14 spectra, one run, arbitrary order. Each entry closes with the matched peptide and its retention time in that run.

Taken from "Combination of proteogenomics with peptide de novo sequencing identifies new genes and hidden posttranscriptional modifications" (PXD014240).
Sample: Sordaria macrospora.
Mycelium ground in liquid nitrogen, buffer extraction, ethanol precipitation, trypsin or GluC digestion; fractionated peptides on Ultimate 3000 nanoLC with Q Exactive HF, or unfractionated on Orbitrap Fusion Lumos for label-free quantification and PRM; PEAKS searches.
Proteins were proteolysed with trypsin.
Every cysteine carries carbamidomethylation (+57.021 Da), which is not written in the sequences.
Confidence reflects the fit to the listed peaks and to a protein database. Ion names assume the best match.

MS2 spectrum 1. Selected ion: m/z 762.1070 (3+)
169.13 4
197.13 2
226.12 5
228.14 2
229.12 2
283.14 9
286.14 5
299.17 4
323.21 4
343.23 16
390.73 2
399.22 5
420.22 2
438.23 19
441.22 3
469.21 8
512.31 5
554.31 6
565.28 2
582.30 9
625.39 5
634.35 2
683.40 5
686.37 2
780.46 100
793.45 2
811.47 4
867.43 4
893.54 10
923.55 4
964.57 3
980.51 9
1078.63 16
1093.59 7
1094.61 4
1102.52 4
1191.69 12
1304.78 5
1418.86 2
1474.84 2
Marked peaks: y3 343.23; y6 683.40; y7 780.46; y7^2 390.73; y8 893.54; y9 964.57; y10 1078.63; y11 1191.69; y12 1304.78; b3 283.14; b4 469.21; b5 582.30; b8 867.43; b9 980.51; b10 1093.59; y4-NH3 441.22; b5-NH3 565.28; a5 554.31; int PV-CO 169.13; int PV 197.13; int PQ 226.12; int EV 229.12; int GEV 286.14; int LNA 299.17; int PPK 323.21; int LGEV 399.22; int PPKD 438.23; int PPKDPV 634.35
Matches:
1) GPQWLGEVLLLNAIPPKDPVK (confident)
Retention time: 91.2 min

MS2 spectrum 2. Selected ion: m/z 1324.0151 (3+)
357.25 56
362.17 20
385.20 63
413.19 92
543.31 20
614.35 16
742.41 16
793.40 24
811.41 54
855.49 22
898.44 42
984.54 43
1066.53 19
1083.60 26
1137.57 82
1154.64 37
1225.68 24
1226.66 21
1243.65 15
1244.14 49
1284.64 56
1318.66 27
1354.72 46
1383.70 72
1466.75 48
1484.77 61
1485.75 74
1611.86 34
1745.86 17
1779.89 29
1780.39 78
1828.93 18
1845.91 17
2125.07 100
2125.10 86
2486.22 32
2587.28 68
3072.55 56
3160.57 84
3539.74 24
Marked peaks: y3 357.25; y5 543.31; y6 614.35; y7 742.41; y8 855.49; y9 984.54; y10 1083.60; y11 1154.64; y12 1225.68; y13 1354.72; y15 1611.86; y20 2125.10; y29 3072.55; b4 413.19; b8 811.41; b9 898.44; b11 1066.53; b12 1137.57; b13 1284.64; b14 1383.70; b15 1484.77; b18 1845.91; b8-H2O 793.40; b15-H2O 1466.75; b21-H2O 2125.07; a4 385.20; int TPY 362.17
Matches:
1) GFAHPTTVSPAAFVTPYTPLSTDEKEAAVEIQAGEPIK (confident)
Retention time: 74.9 min

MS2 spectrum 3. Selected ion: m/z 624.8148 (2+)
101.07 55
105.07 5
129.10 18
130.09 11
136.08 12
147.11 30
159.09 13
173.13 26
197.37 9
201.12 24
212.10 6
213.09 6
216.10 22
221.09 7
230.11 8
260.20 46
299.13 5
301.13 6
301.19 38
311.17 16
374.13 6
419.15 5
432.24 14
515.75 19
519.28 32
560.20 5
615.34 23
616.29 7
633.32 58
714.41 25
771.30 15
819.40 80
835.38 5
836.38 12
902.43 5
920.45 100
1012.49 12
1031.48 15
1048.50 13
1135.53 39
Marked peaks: y1 147.11; y2 260.20; y4 432.24; y5 519.28; y6 633.32; y7 819.40; y8 920.45; y9 1048.50; y10 1135.53; b2 201.12; y1-H2O 129.10; y1-NH3 130.09; y8-H2O 902.43; y9-NH3 1031.48; y9-H2O^2 515.75; b3-H2O 311.17; a2 173.13; a3 301.19; int QT-H2O 212.10; int SQ 216.10; int QT 230.11; int WN 301.13; int NSGD 374.13; immonium Q 101.07; immonium W 159.09
Matches:
1) LSQTWNSGDIK (confident)
Retention time: 28.7 min

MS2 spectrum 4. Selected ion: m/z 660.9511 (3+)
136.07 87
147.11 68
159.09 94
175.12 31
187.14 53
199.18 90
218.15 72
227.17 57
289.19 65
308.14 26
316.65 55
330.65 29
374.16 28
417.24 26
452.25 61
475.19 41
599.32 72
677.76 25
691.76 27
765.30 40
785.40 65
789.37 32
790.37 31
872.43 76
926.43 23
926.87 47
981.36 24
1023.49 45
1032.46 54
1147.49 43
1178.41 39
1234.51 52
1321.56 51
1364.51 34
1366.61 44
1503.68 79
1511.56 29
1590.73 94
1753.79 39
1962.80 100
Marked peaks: y1 147.11; y2 218.15; y3 289.19; y4 452.25; y5 599.32; y6 785.40; y7 872.43; y8 1032.46; y9 1147.49; y10 1234.51; y11 1321.56; y15^2 926.87; b5^2 330.65; b6^2 374.16; b8^2 475.19; b11^2 691.76; b12^2 765.30; b11-H2O 1364.51; b12-H2O 1511.56; immonium W 159.09
Matches:
1) KACYHSSDCSWFYAAK (confident)
Likely co-fragmented peptide: ILYSHLDNPHEQDIER, 3+, precursor 660.32. Ions: y1 175.12; b2 227.17; y3 417.24; y6 789.37; y7 926.43; y8 1023.49
Retention time: 28.0 min

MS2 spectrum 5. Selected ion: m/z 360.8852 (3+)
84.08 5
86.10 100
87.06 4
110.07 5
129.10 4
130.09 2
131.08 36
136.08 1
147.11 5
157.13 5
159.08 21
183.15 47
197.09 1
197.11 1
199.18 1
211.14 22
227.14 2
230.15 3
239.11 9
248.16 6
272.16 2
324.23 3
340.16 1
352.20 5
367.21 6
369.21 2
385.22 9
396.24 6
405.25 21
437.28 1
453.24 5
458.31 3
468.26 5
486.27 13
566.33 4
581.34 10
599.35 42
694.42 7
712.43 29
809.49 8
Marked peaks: y1 147.11; y2 248.16; y3 385.22; y4 486.27; y5 599.35; y6 712.43; y7 809.49; y7^2 405.25; b2 159.08; b3 272.16; b4 369.21; y1-H2O 129.10; y1-NH3 130.09; y2-H2O 230.15; y3-H2O 367.21; y4-H2O 468.26; y5-H2O 581.34; y6-H2O 694.42; y7-H2O^2 396.24; a2 131.08; int IP-CO 183.15; int IP 211.14; int TH 239.11; int IPL 324.23; int THT 340.16; int LTH 352.20; int LTHT 453.24; immonium K-NH3 84.08; immonium L/I 86.10; immonium H 110.07
Matches:
1) SAIPLLTHTK (confident)
Retention time: 29.8 min

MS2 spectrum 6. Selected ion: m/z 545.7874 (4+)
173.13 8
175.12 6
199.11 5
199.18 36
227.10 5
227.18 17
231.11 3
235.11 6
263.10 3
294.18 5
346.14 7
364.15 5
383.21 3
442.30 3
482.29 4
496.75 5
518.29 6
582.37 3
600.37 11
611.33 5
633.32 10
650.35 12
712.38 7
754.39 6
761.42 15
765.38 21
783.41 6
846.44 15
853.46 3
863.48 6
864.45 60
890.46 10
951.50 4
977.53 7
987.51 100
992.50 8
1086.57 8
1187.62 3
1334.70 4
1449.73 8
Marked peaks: y1 175.12; y4 518.29; y5 633.32; y6 761.42; y7 890.46; y8 987.51; y10 1187.62; y11 1334.70; y12 1449.73; b4 442.30; b6 600.37; b8 846.44; b6-H2O 582.37; int PE-CO 199.11; int PE 227.10; int DF-CO 235.11; int DF 263.10; int DFT-H2O 346.14; int DFT 364.15
Matches:
1) KVTLTGMDFTVPEKDETLR (confident)
Likely co-fragmented peptide: NHLLFEVATEVAHR, 3+, precursor 545.96. Ions: y3 383.21; y4 482.29; y5 611.33; y6 712.38; b6 754.39; y7 783.41; b7 853.46
Retention time: 50.6 min

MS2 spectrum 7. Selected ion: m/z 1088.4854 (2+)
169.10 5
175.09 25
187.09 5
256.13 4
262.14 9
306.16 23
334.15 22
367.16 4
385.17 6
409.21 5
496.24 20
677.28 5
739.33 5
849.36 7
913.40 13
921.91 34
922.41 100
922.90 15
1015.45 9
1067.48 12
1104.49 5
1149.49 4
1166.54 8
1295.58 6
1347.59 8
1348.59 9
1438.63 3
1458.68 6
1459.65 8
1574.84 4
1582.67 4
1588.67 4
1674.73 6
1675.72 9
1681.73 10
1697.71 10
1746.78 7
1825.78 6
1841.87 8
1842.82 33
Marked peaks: y2 262.14; y3 409.21; y4 496.24; y6 739.33; y9 1067.48; y10 1166.54; y11 1295.58; y14 1674.73; y16 1842.82; y16^2 921.91; b2 334.15; y16-NH3 1825.78; y16-NH3^2 913.40; a2 306.16; int PA 169.10; int PAS 256.13; int PASE 385.17; int PASEYE 677.28; y14+i 1675.72
Matches:
1) FWPASEYEVGRDQDSFDK (confident)
Retention time: 52.6 min

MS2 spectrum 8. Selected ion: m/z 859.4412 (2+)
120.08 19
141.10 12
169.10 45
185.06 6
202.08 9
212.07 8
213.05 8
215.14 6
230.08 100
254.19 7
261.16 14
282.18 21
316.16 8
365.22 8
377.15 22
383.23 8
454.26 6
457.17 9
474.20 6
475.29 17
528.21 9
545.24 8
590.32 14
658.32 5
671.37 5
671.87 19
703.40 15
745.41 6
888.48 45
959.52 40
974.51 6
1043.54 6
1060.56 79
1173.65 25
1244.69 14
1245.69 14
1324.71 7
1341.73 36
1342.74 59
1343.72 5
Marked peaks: y2 261.16; y4 475.29; y5 590.32; y6 703.40; y8 888.48; y9 959.52; y10 1060.56; y11 1173.65; y12 1244.69; y13 1341.73; y13^2 671.37; b2 230.08; b3 377.15; b4 474.20; b5 545.24; b6 658.32; y10-NH3 1043.54; y13-NH3 1324.71; b2-H2O 212.07; b2-NH3 213.05; b4-NH3 457.17; b5-NH3 528.21; a2 202.08; int PA-CO 141.10; int PA 169.10; int IT 215.14; int PAI 282.18; int FPA 316.16; int PAIT 383.23; y12+i 1245.69; y13+i 1342.74
Matches:
1) DNFPAITAGQLDTLNK (confident)
Retention time: 68.7 min

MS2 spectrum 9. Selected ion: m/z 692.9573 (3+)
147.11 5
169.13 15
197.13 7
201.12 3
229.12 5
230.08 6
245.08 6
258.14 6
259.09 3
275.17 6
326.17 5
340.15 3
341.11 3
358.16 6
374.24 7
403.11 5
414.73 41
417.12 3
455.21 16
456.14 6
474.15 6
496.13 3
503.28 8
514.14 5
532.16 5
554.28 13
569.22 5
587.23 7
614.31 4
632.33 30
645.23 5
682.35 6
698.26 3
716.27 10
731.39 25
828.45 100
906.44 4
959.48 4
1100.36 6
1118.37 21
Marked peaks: y2 275.17; y3 374.24; y4 503.28; y5 632.33; y6 731.39; y7 828.45; y7^2 414.73; b3 230.08; b5 474.15; b6 587.23; b7 716.27; b11 1118.37; y2-NH3 258.14; y5-H2O 614.31; b4-H2O 341.11; b5-H2O 456.14; b6-H2O 569.22; b7-H2O 698.26; b11-H2O 1100.36; int PV-CO 169.13; int PV 197.13; int DL-CO 201.12; int DL 229.12; int DE 245.08; int EE 259.09; int PVE 326.17; int EDL-H2O 340.15; int EDL 358.16; int GDDD 403.11; int GDED 417.12; int PVEE 455.21; int PVEEV 554.28; int PVEEVQ 682.35
Matches:
1) GGDEDLEGDDDMPVEEVQK (confident)
Retention time: 45.2 min

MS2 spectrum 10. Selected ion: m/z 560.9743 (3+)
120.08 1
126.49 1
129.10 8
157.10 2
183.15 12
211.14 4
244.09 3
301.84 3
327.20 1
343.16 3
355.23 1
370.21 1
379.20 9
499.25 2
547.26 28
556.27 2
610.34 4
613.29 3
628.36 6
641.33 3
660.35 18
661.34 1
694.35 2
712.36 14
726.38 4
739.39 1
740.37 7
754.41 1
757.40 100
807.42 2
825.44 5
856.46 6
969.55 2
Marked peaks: y4 547.26; y5 660.35; y6 757.40; y6^2 379.20; y7 856.46; y8 969.55; b2 157.10; b5 499.25; b7 641.33; b8 712.36; b9 825.44; y6-H2O 739.39; y6-NH3 740.37; b8-H2O 694.35; a2 129.10; int PL-CO 183.15; int PL 211.14; int DQ 244.09; int AAAL 327.20; int VDQ 343.16; int AALV 355.23; int QVAA 370.21
Matches:
1) GVDQVAAALVPLGWRE (confident)
Retention time: 87.2 min

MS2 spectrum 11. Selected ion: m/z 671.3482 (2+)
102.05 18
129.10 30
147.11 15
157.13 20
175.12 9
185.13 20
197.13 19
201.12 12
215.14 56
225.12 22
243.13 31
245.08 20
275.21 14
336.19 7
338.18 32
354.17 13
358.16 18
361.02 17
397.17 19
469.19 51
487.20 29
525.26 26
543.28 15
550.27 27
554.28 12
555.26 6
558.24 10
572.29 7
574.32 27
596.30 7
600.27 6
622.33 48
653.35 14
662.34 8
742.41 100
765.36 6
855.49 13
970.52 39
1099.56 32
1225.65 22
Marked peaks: y1 147.11; y2 275.21; y5 574.32; y6^2 336.19; y7 742.41; y8 855.49; y9 970.52; y10 1099.56; b2 243.13; b4 487.20; y1-H2O 129.10; b2-H2O 225.12; b3-H2O 354.17; b4-H2O 469.19; a1 102.05; a2 215.14; precursor-H2O^2 662.34; int IA-CO 157.13; int IA 185.13; int ED 245.08; int LED 358.16; int PPSD 397.17; int PPSDK 525.26
Matches:
1) ELEDIAPPSDKK (confident)
Retention time: 22.2 min

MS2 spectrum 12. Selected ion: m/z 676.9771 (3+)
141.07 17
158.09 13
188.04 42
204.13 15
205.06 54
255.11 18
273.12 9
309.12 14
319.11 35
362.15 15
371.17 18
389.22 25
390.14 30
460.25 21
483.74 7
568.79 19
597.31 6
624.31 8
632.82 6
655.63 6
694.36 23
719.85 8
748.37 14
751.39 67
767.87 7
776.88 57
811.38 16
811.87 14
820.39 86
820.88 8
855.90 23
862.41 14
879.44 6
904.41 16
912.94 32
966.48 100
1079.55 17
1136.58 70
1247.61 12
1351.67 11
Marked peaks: y2 204.13; y4 389.22; y5 460.25; y6 597.31; y7 694.36; y8 751.39; y9 879.44; y10 966.48; y10^2 483.74; y11 1079.55; y12 1136.58; y12^2 568.79; y13^2 632.82; y14 1351.67; y15^2 719.85; y16^2 748.37; y17^2 776.88; y18^2 820.39; y19^2 855.90; y20^2 912.94; b2 205.06; b3 319.11; b4 390.14; y9-NH3 862.41; y13-NH3 1247.61; y13-NH3^2 624.31; y17-H2O^2 767.87; y18-H2O^2 811.38; y18-NH3^2 811.87; b2-CH4SO 141.07; b3-CH4SO 255.11; a4 362.15; int NAS 273.12
Matches:
1) GM(ox)NASGGSSQGLSQGPHAGQGK (confident)
Retention time: 8.5 min

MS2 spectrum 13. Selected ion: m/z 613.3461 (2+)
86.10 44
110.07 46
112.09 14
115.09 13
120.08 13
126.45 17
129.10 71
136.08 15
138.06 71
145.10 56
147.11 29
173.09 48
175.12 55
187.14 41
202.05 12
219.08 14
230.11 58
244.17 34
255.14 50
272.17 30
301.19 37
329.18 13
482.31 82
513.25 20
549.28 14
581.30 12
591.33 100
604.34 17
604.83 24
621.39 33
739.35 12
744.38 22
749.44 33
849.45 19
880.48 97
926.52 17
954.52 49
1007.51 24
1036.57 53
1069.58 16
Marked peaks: y1 175.12; y2 272.17; y4 482.31; b2 173.09; b3 230.11; b4 329.18; b7 744.38; b9 954.52; y2-NH3 255.14; y5-NH3 621.39; y6-NH3 749.44; y7-NH3 880.48; y9-NH3 1036.57; a2 145.10; a4 301.19; a9 926.52; precursor-H2O^2 604.34; precursor-NH3^2 604.83; immonium L/I 86.10; immonium R-NH3 112.09
Matches:
1) TAGVMQRPLPR (confident)
Retention time: 16.9 min

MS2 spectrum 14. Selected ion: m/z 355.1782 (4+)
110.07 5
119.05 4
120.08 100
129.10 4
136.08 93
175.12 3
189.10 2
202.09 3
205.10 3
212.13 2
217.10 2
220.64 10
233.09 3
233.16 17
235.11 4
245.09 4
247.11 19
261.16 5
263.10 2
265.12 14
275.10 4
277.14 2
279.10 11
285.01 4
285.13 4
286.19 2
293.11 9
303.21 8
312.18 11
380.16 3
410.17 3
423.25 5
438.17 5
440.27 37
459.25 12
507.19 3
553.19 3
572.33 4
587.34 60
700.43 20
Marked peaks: y2 303.21; y3 440.27; y3^2 220.64; y4 587.34; y5 700.43; b2 293.11; y1-H2O 129.10; y2-NH3 286.19; y3-NH3 423.25; y3-NH3^2 212.13; b2-H2O 275.10; b3-H2O 438.17; b4-H2O 553.19; a2 265.12; int FL-CO 233.16; int DF-CO 235.11; int FL 261.16; int DF 263.10; int YD 279.10; int FH 285.13; immonium H 110.07; immonium F 120.08; immonium Y 136.08
Matches:
1) EYYDFLFHRK (confident)
Retention time: 46.9 min